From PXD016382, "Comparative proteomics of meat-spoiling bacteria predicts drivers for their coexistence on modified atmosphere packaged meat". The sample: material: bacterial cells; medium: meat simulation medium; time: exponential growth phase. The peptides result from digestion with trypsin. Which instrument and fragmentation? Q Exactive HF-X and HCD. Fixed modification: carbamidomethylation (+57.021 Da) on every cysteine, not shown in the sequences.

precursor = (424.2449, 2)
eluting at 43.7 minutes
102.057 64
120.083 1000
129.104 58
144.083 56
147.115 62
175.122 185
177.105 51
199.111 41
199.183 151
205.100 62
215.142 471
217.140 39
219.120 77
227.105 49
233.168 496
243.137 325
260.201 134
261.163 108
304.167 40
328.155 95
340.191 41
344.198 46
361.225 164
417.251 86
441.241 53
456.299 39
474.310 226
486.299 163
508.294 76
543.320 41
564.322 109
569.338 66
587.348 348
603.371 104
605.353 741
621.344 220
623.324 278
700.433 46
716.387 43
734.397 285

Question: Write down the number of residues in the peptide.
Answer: Number of residues: 7.

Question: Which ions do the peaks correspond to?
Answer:
175.122: y(1)
361.225: y(3)
474.310: y(4)
605.353: y(5)
734.397: y(6)
243.137: b(2)
344.198: y(3)-NH3
456.299: y(4)-H2O
587.348: y(5)-H2O
716.387: y(6)-H2O
215.142: a(2)
102.057: imm. E

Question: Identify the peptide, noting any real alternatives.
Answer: {"LEMLSVR": "high"}